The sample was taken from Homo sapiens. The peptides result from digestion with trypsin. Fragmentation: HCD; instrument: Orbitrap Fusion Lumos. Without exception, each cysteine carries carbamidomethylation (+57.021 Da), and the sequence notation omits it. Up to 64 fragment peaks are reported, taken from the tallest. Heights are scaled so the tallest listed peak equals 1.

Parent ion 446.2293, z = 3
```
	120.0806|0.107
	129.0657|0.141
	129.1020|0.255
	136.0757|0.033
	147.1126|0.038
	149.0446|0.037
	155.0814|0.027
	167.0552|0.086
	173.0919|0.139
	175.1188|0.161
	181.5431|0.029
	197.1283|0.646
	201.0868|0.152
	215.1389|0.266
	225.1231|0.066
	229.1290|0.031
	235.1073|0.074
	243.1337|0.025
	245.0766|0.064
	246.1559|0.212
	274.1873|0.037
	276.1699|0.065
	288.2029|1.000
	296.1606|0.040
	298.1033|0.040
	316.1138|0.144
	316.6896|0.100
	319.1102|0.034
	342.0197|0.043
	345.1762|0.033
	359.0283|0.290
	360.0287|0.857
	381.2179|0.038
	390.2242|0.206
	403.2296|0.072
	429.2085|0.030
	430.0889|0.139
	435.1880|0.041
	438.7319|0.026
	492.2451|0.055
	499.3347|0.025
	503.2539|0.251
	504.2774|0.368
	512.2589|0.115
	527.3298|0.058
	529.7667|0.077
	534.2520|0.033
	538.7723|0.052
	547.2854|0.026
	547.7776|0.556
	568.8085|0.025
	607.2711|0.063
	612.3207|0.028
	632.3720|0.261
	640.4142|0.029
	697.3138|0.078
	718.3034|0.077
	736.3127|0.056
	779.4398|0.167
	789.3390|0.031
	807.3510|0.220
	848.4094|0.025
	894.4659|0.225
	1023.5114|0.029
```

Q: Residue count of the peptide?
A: It has 11 residues.

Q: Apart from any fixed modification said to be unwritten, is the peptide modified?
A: Yes. On the peptide: deamidation on Q4.

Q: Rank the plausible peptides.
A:
* EIAQ(deam)DFKTDLR (0.99)

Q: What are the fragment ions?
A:
120.0806  imm. F
173.0919  internal AQ(deam)-CO
175.1188  y1
201.0868  internal AQ(deam)
215.1389  a2
225.1231  b2-H2O
243.1337  b2
245.0766  internal Q(deam)D
276.1699  internal FK
288.2029  y2
296.1606  b3-H2O
316.1138  internal AQ(deam)D
316.6896  y5(2+)
345.1762  internal KTD
381.2179  y6-H2O(2+)
390.2242  y6(2+)
403.2296  y3
438.7319  y7-H2O(2+)
492.2451  internal DFKT
503.2539  y8-H2O(2+)
504.2774  y4
512.2589  y8(2+)
538.7723  y9-H2O(2+)
547.7776  y9(2+)
632.3720  y5
779.4398  y6
894.4659  y7
1023.5114  y8

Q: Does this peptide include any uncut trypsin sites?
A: 1, namely after K7.